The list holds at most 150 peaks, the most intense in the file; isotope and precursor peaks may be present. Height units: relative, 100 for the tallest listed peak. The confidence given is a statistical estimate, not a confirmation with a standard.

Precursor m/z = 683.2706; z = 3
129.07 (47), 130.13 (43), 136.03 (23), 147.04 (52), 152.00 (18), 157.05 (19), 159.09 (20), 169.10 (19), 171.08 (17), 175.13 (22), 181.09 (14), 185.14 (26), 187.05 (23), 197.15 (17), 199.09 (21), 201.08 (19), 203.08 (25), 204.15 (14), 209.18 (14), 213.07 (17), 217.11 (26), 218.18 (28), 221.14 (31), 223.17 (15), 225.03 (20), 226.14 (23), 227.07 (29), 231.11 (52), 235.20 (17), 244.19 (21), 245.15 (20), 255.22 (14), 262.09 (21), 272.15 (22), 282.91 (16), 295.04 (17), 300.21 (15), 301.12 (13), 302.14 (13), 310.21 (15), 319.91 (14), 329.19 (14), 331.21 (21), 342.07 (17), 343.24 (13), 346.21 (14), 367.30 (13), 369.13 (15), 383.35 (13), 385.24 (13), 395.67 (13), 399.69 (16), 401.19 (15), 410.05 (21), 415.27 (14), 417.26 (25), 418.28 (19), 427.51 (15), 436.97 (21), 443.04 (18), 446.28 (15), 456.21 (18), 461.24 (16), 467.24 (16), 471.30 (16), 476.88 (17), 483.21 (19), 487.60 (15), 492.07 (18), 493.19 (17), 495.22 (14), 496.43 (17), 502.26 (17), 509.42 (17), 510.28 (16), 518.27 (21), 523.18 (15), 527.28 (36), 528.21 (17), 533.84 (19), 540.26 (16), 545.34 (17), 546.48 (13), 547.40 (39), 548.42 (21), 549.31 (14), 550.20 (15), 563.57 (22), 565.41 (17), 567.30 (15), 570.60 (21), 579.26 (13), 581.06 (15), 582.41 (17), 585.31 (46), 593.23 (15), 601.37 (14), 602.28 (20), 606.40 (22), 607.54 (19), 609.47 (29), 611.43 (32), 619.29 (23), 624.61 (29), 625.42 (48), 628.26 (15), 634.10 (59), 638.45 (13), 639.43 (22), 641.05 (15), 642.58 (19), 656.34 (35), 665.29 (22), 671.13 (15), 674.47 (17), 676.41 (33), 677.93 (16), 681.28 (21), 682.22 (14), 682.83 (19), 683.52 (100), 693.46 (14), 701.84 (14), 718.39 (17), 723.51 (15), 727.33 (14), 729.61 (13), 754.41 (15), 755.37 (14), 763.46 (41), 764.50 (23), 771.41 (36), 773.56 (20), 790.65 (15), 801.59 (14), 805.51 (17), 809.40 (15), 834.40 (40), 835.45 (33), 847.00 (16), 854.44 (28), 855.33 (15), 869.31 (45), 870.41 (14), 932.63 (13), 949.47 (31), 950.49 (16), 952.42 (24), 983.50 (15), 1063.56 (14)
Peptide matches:
- GRES[Phospho]DEDTEDASETDLAK, 0.95
- GRESDEDT[Phospho]EDASETDLAK, 0.05
Formula: C76H123N22O42P; Mass error: -0.2 ppm; Share of listed intensity explained: 16%; Protein: Sin3 histone deacetylase corepressor complex component SDS3 (Suds3, Q8BR65); Observed mass: 2046.790 Da; Order not fixed by the main ion series: G1-D7, T8-E9
Explained peaks (first sequence): y1 = 147.04, b2-NH3 = 197.15, y2 = 218.18, y3 = 331.21, y4 = 446.28, b5-H3PO4 = 527.28, b5-H3PO4 13C = 528.21, y5 = 547.40, b9++ = 550.20, b6-H3PO4 = 656.34, y6 = 676.41, y7 = 763.46, y7 13C = 764.50, y8 = 834.40, b7 = 869.31, b7 13C = 870.41, y9 = 949.47, y9 13C = 950.49

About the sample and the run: The sample is from Mus musculus. Acquisition instrument: Orbitrap Fusion Lumos. MS2 resolution: low (0.5 m/z tolerance).